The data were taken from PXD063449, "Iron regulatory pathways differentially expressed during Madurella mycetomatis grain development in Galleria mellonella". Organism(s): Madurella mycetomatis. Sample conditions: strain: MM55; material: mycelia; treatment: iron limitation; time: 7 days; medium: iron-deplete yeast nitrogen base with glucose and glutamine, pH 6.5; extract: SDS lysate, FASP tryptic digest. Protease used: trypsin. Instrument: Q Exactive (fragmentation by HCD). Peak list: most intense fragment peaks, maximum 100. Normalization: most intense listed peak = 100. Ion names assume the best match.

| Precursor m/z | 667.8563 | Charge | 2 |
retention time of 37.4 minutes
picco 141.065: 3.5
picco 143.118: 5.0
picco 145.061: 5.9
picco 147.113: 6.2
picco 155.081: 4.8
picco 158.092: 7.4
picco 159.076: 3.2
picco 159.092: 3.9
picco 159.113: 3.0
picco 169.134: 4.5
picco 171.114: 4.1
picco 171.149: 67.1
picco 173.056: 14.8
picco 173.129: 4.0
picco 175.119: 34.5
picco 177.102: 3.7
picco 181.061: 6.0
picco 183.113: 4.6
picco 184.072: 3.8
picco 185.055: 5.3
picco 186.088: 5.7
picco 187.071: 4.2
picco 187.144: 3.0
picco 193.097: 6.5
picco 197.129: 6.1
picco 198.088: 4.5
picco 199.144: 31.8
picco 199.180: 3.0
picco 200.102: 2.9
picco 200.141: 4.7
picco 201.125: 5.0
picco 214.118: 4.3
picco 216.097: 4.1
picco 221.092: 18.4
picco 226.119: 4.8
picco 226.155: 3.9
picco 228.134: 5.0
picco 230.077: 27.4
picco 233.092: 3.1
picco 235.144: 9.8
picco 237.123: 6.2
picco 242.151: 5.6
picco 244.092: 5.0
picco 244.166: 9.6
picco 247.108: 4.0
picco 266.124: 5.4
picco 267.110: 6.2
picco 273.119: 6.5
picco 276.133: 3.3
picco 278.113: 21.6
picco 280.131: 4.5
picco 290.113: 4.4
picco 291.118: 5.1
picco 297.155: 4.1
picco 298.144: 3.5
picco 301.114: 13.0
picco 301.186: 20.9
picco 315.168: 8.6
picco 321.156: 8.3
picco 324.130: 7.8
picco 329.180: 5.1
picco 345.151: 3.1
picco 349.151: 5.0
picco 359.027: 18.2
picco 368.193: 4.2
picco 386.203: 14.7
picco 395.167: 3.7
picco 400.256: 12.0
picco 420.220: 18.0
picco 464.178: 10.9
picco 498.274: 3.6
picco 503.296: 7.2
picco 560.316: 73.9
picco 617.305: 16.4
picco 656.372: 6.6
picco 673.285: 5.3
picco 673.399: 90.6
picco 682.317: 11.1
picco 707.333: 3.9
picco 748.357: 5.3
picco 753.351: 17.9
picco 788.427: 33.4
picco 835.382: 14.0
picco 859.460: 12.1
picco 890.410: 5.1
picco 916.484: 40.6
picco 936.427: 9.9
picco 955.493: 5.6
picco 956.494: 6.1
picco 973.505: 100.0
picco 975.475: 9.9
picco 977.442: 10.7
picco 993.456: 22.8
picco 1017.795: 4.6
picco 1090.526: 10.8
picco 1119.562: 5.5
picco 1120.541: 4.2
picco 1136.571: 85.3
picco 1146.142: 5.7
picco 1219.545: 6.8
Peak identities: 175.119 is y1 +R | 503.296 is y4 +SQL | 560.316 is y5 +G | 673.399 is y6 +I | 788.427 is y7 +D | 859.460 is y8 +A | 916.484 is y9 +G | 973.505 is y10 +G | 1136.571 is y11 +Y | 199.144 is b2 +VV | 158.092 is y1-NH3 | 656.372 is y6-NH3 | 386.203 is y7-NH3++ | 955.493 is y10-H2O | 171.149 is a2 | 143.118 is int IG-CO | 145.061 is int GS | 159.076 is int AD-CO | 171.114 is int IG | 186.088 is int GGA | 187.071 is int AD | 193.097 is int YG-CO | 198.088 is int SQ-H2O | 216.097 is int SQ | 221.092 is int YG | 242.151 is int QL | 244.092 is int GAD | 273.119 is int GSQ | 278.113 is int YGG | 301.114 is int GGAD | 329.180 is int SQL | 349.151 is int YGGA | 956.494 is y10-H2O M+1
Proposed sequence: VVYGGADIGSQLR - firm, 99%
Modifications: none; Calculated mass: 1333.6990 Da; Explained intensity: 60%; Bonds covered: 9 of 12; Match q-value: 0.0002; Species: Madurella mycetomatis; Precursor neutral mass: 1333.698 Da; Order not shown by the fragments: S10-L12